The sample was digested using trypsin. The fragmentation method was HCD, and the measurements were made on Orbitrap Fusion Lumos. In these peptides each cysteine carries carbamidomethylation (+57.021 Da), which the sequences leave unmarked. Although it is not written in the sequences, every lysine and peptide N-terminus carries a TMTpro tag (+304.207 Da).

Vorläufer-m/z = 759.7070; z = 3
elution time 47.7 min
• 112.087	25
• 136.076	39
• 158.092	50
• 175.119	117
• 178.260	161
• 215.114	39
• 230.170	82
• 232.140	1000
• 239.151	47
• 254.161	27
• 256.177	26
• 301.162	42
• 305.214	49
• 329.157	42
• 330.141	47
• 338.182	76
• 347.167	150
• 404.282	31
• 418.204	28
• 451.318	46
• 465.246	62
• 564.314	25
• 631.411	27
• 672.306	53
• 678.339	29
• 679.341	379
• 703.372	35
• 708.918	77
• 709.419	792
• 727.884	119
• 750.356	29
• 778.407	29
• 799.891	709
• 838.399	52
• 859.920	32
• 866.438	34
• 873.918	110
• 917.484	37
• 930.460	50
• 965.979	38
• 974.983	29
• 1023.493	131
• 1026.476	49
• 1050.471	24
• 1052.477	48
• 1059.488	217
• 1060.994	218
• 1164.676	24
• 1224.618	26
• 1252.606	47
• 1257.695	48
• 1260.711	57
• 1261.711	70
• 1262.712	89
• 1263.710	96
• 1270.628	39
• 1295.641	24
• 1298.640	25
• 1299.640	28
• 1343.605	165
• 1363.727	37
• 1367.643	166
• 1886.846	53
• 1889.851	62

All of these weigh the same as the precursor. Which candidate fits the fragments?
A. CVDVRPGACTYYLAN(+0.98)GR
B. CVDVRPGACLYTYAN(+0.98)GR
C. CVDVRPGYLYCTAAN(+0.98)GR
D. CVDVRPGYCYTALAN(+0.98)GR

(D)
The b and y ions that match come to 16 for A, 15 for B, 16 for C and 20 for D.

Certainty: high, 99%
Fragment annotation: {"imm(R-NH3)": 112.087, "imm(Y)": 136.076, "y1-NH3": 158.092, "y1": 175.119, "y2-NH3": 215.114, "y2": 232.140, "int. RP": 254.161, "int. VR": 256.177, "cleaved tag": 305.214, "y3-H2O": 329.157, "y3-NH3": 330.141, "y3": 347.167, "y4": 418.204, "b1": 465.246, "b2": 564.314, "y12++": 672.306, "b3": 679.341, "y7": 703.372, "y13++": 750.356, "b4": 778.407, "y14++": 799.891, "b11++": 838.399, "y8": 866.438, "b12++": 873.918, "b5-NH3": 917.484, "b13++": 930.460, "b14++": 965.979, "b15++": 1023.493, "y9": 1026.476, "y12": 1343.605}